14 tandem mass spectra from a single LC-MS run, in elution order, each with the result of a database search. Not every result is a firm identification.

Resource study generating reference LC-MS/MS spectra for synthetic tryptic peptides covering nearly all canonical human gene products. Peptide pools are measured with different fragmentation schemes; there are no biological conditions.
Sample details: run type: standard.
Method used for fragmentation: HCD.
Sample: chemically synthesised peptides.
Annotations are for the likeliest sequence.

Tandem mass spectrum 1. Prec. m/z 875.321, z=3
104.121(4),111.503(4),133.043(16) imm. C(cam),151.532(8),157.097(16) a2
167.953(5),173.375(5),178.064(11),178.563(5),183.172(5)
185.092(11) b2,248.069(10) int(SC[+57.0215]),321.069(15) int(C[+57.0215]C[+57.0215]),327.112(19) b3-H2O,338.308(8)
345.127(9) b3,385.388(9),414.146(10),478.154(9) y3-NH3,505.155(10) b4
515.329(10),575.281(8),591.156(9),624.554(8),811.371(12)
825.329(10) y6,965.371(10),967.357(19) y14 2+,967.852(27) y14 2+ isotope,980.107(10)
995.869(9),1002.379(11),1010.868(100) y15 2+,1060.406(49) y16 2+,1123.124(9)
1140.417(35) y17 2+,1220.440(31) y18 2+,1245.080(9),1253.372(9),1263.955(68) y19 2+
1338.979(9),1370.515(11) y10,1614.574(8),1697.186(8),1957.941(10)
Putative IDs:
1. PSC[+57.0215]C[+57.0215]VSSC[+57.0215]C[+57.0215]RPQC[+57.0215]C[+57.0215]QTTC[+57.0215]C[+57.0215]R (good, 90%)
Chemical formula: C94H158N36O36S8
Calculated mass: 2622.9405 Da

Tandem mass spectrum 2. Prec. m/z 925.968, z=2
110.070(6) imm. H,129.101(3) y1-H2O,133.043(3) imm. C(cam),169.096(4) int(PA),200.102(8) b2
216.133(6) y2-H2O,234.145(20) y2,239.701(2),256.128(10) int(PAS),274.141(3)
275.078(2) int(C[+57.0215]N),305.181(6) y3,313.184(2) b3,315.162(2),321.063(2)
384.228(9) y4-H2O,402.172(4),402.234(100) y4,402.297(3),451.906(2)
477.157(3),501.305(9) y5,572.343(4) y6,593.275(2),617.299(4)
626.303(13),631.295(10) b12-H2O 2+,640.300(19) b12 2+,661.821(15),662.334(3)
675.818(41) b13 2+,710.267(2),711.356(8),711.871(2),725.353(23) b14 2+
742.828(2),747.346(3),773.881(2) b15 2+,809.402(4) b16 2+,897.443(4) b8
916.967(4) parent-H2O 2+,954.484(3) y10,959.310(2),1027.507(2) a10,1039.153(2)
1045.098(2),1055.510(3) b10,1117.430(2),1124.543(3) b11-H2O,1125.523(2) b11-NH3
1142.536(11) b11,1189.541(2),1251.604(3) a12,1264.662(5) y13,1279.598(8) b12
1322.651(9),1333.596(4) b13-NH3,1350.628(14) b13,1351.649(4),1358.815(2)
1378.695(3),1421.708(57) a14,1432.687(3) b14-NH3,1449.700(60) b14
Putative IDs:
1. AQLC[+57.0215]NPGRSASHAVPASK (firm, 99%)
Chemical formula: C76H127N27O25S
Calculated mass: 1849.9217 Da

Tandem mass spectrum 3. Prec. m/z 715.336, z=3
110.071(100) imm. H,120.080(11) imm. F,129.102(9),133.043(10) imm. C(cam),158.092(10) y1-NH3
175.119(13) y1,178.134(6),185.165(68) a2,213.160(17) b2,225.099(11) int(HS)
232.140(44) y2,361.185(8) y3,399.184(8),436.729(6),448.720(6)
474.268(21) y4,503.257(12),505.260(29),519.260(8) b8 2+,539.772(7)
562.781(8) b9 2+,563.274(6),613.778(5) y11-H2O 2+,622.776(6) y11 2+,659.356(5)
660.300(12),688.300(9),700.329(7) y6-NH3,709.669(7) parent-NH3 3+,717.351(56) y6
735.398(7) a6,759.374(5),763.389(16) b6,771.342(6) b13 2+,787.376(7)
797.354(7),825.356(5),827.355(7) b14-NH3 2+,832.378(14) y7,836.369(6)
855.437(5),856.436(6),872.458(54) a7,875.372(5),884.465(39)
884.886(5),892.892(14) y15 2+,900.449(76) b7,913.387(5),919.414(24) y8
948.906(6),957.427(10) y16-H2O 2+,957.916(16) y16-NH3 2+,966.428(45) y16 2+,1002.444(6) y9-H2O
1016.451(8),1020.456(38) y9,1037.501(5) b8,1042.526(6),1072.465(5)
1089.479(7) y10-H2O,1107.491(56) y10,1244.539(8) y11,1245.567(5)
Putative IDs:
1. LVFSRC[+57.0215]HHSTSDNELEGR (firm, 99%)
Chemical formula: C88H138N30O31S
Calculated mass: 2142.9865 Da

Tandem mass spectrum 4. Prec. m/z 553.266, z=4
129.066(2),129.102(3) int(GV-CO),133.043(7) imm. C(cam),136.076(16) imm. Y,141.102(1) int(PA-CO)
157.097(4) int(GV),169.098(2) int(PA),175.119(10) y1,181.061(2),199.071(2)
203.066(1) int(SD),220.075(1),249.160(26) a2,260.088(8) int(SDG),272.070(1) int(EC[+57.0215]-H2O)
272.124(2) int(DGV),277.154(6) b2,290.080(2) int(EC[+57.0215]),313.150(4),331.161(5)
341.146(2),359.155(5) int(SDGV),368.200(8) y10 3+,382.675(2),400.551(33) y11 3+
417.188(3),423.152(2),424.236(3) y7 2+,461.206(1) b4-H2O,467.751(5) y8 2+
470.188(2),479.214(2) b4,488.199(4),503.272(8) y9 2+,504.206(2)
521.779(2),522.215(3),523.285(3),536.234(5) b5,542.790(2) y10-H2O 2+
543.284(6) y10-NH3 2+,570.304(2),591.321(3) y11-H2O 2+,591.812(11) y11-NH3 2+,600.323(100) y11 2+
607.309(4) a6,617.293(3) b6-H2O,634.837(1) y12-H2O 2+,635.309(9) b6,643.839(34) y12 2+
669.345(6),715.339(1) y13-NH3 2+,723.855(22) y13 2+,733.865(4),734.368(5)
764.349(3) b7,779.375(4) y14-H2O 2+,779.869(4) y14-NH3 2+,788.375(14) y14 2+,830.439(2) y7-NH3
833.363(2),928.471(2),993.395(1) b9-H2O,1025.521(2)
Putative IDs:
1. YISDGVEC[+57.0215]SPPASPARPNHR (firm, 99%)
Chemical formula: C93H144N30O31S
Calculated mass: 2209.0334 Da

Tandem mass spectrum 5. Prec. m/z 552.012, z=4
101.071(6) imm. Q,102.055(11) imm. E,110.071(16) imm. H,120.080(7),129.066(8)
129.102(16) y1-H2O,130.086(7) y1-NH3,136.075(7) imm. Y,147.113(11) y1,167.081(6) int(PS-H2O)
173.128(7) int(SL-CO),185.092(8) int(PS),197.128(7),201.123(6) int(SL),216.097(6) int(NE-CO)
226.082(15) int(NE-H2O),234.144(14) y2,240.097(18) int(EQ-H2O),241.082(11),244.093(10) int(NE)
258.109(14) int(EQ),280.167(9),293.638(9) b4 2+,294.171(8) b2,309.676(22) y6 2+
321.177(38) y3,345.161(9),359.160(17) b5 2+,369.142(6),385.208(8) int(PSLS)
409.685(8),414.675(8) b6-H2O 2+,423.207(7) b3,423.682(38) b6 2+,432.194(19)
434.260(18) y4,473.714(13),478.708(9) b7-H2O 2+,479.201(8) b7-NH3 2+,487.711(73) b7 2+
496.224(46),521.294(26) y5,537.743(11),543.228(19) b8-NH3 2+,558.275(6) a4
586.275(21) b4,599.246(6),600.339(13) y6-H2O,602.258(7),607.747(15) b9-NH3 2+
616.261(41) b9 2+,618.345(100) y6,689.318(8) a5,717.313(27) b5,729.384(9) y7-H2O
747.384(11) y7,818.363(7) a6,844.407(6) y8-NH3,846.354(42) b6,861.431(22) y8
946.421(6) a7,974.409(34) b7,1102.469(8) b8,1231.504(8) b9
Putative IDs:
1. HREYMEQQEINEPSLSSK (firm, 99%)
Chemical formula: C92H145N27O34S
Calculated mass: 2204.0168 Da

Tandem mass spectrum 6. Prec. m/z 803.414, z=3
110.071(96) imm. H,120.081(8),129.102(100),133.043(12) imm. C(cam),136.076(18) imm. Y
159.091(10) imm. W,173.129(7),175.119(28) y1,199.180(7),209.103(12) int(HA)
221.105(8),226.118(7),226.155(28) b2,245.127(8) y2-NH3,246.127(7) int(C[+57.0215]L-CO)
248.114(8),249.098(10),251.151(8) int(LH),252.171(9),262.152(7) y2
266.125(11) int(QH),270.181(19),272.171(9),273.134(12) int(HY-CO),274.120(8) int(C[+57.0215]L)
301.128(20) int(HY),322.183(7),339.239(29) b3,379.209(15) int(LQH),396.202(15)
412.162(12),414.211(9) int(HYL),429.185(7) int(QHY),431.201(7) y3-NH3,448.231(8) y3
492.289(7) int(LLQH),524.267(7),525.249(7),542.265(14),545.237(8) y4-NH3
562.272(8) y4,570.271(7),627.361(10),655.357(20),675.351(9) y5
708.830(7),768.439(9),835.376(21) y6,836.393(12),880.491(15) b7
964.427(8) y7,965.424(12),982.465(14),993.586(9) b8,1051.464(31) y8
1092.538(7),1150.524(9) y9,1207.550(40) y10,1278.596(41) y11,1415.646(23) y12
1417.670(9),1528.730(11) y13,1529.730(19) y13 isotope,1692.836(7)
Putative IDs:
1. PKLLQHYLHAGVSEC[+57.0215]LNWSR (firm, 99%)
Chemical formula: C108H166N32O29S
Calculated mass: 2407.2219 Da

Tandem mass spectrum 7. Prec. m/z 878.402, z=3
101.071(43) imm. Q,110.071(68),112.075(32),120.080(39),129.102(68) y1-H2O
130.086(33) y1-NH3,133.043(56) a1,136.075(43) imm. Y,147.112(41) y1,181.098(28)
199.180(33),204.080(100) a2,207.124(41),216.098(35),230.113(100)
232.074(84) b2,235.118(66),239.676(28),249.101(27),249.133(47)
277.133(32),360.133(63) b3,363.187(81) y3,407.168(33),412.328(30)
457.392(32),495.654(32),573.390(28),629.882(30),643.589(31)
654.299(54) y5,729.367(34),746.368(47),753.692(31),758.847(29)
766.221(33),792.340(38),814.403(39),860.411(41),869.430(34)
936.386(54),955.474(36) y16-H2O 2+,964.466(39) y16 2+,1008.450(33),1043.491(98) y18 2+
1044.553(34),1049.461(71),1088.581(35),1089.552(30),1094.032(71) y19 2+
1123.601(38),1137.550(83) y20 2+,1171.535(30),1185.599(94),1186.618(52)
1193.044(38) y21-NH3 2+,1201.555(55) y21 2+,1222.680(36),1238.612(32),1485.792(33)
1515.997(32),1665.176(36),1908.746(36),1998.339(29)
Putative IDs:
1. C[+57.0215]AQSTSAC[+57.0215]LGVRIC[+57.0215]GMQVYQTDK (good, 90%)
Chemical formula: C106H177N33O37S4
Calculated mass: 2632.1866 Da

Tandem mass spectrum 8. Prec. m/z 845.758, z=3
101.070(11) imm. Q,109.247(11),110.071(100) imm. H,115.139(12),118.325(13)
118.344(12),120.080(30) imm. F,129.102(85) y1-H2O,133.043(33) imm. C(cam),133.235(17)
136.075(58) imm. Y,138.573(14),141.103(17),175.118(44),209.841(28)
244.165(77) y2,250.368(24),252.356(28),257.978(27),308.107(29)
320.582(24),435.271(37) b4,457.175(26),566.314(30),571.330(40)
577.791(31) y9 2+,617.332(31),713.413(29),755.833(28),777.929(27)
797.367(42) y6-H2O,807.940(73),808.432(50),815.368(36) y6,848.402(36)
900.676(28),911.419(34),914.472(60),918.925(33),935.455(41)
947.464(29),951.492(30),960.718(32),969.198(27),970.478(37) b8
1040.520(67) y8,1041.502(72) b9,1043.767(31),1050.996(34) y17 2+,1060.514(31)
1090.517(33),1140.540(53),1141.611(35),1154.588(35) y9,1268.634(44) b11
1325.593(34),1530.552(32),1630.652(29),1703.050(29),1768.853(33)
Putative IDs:
1. ALLHYNEEAVQINPKC[+57.0215]FYTPK (good, 90%)
Chemical formula: C116H175N29O33S
Calculated mass: 2534.2628 Da

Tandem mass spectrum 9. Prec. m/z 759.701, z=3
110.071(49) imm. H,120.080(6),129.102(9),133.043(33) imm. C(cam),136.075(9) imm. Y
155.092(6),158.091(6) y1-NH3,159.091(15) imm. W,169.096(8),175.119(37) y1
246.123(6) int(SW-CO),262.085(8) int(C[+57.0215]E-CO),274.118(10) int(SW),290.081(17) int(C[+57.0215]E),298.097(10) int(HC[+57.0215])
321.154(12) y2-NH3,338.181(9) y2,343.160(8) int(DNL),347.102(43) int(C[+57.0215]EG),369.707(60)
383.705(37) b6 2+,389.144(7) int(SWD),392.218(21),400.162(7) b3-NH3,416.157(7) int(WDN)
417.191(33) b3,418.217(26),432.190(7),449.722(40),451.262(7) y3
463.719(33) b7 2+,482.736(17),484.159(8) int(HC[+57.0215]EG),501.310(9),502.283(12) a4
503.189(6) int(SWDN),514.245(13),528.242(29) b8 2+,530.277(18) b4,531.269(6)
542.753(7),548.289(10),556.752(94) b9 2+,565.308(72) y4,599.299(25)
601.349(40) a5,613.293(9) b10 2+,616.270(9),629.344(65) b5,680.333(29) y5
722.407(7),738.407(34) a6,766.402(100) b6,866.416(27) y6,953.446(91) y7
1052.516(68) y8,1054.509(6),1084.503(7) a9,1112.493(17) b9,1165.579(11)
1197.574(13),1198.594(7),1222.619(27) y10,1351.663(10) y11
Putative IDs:
1. MERIVHC[+57.0215]EGIVSWDNLYR (firm, 99%)
Chemical formula: C99H153N29O29S2
Calculated mass: 2276.0830 Da

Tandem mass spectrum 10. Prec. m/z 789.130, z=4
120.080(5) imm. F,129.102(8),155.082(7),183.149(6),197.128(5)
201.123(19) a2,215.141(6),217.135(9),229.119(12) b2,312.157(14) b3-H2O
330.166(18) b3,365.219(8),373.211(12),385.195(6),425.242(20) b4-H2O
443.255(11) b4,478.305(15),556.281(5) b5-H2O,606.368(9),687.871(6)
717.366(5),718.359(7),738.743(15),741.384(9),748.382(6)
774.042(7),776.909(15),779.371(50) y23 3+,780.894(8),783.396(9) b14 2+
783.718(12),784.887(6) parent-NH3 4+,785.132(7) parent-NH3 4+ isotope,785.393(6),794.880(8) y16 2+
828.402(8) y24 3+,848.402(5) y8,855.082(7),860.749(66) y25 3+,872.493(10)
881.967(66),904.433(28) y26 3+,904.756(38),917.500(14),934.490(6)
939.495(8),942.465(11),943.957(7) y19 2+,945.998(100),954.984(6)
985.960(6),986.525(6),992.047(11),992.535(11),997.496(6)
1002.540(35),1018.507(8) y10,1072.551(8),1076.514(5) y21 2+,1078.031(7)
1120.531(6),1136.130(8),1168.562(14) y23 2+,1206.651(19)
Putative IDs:
1. DLTLMPFPSHQANLASSSTHGISQNAESGR (good, 90%)
Chemical formula: C132H209N41O47S
Calculated mass: 3152.4945 Da

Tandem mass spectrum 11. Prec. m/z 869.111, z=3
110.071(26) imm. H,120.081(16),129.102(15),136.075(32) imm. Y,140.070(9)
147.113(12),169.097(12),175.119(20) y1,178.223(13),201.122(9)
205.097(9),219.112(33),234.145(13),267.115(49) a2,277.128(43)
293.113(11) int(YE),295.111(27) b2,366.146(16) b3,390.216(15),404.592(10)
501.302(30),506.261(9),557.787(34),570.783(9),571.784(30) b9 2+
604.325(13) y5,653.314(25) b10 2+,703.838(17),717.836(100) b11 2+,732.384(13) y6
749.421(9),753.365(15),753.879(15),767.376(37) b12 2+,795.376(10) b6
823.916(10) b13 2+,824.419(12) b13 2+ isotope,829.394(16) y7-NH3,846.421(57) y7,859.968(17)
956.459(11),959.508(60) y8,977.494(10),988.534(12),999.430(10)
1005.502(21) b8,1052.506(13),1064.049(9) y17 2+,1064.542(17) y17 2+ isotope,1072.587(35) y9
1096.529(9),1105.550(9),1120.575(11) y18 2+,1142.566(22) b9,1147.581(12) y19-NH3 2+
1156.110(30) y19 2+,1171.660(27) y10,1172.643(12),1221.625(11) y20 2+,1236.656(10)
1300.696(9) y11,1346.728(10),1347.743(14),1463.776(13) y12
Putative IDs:
1. YMAIC[+57.0215]RPLHYEVIINQGVC[+57.0215]LR (firm, 99%)
Chemical formula: C115H185N33O30S3
Calculated mass: 2604.3127 Da

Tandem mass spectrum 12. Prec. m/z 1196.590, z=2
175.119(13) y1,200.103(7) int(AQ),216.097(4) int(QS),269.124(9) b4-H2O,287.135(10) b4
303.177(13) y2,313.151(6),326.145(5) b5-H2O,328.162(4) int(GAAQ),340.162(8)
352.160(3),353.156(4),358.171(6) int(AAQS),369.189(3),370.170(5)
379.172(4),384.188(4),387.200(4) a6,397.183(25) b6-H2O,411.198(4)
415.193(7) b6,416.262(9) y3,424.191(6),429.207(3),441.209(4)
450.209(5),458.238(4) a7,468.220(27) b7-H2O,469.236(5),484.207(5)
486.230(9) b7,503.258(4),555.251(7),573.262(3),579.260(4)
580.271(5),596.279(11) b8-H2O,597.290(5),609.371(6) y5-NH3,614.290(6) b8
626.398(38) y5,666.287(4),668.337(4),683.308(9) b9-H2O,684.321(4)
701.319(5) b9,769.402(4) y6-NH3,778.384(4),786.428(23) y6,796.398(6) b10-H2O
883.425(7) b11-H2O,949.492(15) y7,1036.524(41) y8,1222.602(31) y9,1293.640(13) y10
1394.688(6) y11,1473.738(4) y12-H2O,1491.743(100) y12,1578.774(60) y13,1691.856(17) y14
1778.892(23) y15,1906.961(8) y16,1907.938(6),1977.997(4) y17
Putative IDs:
1. GAGTGAAQSLSPTAWSYC[+57.0215]PLLQR (firm, 99%)
Chemical formula: C104H162N30O33S
Calculated mass: 2391.1641 Da

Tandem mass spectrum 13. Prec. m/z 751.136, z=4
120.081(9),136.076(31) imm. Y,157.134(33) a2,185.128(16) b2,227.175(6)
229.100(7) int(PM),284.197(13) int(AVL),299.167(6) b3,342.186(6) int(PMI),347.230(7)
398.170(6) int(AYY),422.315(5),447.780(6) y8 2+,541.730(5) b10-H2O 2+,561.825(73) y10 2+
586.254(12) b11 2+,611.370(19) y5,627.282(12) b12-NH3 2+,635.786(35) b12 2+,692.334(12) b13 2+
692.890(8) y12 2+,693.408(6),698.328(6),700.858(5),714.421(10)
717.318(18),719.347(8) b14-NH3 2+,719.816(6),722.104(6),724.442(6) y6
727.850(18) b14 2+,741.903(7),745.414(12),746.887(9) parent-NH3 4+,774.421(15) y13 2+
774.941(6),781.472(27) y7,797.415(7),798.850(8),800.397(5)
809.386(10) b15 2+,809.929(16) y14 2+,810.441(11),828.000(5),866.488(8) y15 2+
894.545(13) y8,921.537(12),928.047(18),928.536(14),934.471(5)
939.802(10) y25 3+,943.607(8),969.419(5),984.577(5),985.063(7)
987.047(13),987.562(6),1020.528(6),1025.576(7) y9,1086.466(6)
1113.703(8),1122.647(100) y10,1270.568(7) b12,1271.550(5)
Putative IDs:
1. ALNTC[+57.0215]GSHVC[+57.0215]AVLAYYVPMIGLSIVHR (firm, 99%)
Chemical formula: C133H213N37O36S3
Calculated mass: 3000.5136 Da

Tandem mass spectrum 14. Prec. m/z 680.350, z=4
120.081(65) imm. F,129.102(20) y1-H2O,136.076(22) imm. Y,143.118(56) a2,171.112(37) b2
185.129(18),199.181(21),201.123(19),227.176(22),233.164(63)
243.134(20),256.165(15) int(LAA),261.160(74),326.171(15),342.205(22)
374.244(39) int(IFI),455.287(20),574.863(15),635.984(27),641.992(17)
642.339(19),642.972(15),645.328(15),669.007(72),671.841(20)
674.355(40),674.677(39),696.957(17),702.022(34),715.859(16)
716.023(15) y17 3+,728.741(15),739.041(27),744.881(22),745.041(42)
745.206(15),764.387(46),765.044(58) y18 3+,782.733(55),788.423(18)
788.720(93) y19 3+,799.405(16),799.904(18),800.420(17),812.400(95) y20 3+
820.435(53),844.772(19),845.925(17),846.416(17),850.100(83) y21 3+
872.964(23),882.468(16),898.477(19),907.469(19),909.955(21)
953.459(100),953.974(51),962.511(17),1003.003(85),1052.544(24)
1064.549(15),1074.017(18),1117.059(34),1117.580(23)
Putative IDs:
1. AVLAAFSNYFKMIFIHQTSEC[+57.0215]IK (tentative, 60%)